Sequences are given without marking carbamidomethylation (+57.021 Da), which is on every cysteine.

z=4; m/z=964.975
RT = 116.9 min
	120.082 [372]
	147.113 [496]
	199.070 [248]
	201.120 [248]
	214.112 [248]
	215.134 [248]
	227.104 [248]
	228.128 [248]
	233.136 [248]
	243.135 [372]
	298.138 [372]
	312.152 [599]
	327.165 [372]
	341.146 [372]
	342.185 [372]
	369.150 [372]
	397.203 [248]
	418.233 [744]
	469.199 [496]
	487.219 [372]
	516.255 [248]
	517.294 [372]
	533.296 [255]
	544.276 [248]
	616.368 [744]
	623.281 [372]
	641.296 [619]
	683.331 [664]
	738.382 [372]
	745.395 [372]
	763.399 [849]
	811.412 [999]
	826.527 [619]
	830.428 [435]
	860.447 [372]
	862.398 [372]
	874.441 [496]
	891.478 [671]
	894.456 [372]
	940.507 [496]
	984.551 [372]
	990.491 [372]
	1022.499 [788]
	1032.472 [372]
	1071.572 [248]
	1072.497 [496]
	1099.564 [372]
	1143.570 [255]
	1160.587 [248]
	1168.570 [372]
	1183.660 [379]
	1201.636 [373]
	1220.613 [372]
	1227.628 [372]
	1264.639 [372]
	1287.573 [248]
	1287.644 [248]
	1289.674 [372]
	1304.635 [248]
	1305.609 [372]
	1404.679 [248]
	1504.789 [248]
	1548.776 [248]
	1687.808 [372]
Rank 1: GTGGVDTAAVGGVFDISNADRLGFSEVELMQM[Oxidation]VVDGVK (prob. 0.85)
Modified residues: oxidation on M32
Chemical formula: C165H266N44O58S2
Calculated monoisotopic mass: 3855.8659 Da
Explained intensity: 38%
Bonds covered: 11 of 37
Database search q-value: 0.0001
Marked peaks: Imm-F = 120.082, y1 = 147.113, y4 = 418.233, b6-H2O = 469.199, b6 = 487.219, y5 = 517.294, y6 = 616.368, b8-H2O = 641.296, y7-H2O = 745.395, y7 = 763.399, b10-H2O = 811.412, y8-NH3 = 874.441, y8 = 891.478, y9 = 1022.499, y21-NH3++ = 1168.570, y22++ = 1220.613, y11 = 1264.639, b15 = 1304.635

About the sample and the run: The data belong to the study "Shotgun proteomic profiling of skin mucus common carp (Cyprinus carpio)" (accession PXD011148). Sample origin: Cyprinus carpio. Conditions of this sample: material: skin mucus; treatment: Ichthyophthirius multifiliis exposure by cohabitation; time: 1 day post-exposure; group: exposed 1 day. Digest: trypsin. The mass spectrometer used for acquisition was TripleTOF 5600.